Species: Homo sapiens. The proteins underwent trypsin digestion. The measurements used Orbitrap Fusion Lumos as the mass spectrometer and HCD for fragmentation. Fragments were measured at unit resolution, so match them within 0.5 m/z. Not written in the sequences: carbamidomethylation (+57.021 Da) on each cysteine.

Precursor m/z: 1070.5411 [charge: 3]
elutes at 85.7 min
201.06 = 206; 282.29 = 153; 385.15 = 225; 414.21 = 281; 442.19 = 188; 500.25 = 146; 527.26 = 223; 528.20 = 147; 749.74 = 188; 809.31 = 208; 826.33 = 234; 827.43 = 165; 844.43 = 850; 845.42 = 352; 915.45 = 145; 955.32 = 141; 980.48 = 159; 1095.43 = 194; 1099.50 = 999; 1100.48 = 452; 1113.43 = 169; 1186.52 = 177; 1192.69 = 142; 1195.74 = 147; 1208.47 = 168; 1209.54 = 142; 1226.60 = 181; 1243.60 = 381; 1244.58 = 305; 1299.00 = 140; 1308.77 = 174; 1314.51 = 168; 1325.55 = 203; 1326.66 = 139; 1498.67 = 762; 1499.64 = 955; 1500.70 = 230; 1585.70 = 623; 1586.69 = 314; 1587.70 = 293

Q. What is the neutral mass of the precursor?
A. It is 3208.601 Da, since (m/z − 1.00728) × 3 gives that value.

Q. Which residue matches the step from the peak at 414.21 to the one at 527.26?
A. Taking the difference yields 113.05, in agreement with leucine or isoleucine (L/I), residue mass 113.08.

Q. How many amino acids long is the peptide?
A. It contains 33 residues.

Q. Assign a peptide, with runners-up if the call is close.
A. ANNNIDALEASIVISVSPSAGSPSAPGSSMPIR
Assignment confidence: 99%

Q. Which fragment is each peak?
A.
m/z 385.15: y3
m/z 414.21: b4
m/z 527.26: b5
m/z 749.74: y16^2
m/z 809.31: b8-NH3
m/z 826.33: b8
m/z 844.43: y8
m/z 845.42: y8 M+1
m/z 915.45: y9
m/z 955.32: b9
m/z 1095.43: b11-H2O
m/z 1099.50: y11
m/z 1100.48: y11 M+1
m/z 1113.43: b11
m/z 1186.52: y12
m/z 1192.69: y25^2
m/z 1208.47: b12-H2O
m/z 1226.60: b12
m/z 1243.60: y13
m/z 1244.58: y13 M+1
m/z 1314.51: y14
m/z 1325.55: b13
m/z 1326.66: b13 M+1
m/z 1498.67: y16
m/z 1585.70: y17
m/z 1586.69: y17 M+1

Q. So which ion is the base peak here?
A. Peak at m/z 1099.50, assigned y11: the last 11 residues (PSAPGSSMPIR), charge 1+.

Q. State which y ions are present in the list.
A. y3, y8, y9, y11, y12, y13, y14, y16, y17 and y25.